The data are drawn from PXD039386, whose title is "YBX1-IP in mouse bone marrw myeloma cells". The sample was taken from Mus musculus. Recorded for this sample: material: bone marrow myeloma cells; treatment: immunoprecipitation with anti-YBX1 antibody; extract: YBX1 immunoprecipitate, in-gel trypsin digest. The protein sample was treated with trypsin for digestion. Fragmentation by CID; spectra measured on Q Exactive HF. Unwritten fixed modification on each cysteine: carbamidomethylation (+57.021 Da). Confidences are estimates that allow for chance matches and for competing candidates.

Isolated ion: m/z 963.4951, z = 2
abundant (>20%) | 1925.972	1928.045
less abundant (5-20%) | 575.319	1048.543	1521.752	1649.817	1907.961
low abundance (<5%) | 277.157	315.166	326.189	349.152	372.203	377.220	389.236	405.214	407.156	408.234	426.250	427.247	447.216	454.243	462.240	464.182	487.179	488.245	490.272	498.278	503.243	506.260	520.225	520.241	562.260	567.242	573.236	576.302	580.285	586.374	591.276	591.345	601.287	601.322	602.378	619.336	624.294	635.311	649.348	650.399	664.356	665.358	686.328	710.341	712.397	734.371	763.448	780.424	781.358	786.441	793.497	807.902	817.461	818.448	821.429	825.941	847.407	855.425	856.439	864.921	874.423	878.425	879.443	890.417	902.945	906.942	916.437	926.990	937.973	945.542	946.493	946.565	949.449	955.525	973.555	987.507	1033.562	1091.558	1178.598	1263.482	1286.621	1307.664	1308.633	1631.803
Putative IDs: {"YIQTIEEGINTHTHAAK": 0.85}
Modifications: none
Elemental formula: C84H132N24O28
Error: +5.9 ppm
Backbone bonds with an ion: 8 of 16
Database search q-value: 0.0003
Source protein: Supervillin (Svil, Q8K4L3)
Measured neutral mass: 1924.976 Da
Termini: one end was not made by the enzyme
Stretches of unproven order: Y1-I2, E7-I9, N10-T11, H12-T13, H14-K17
Assigned peaks:
- 426.250: y4
- 664.356: y6
- 879.443: y8
- 1178.598: y11
- 1521.752: y14
- 1649.817: y15
- 277.157: b2
- 405.214: b3
- 506.260: b4
- 619.336: b5
- 408.234: y4-18
- 1631.803: y15-18
- 488.245: b4-18
- 916.437: b8-18
- 377.220: a3
- 1925.972: prec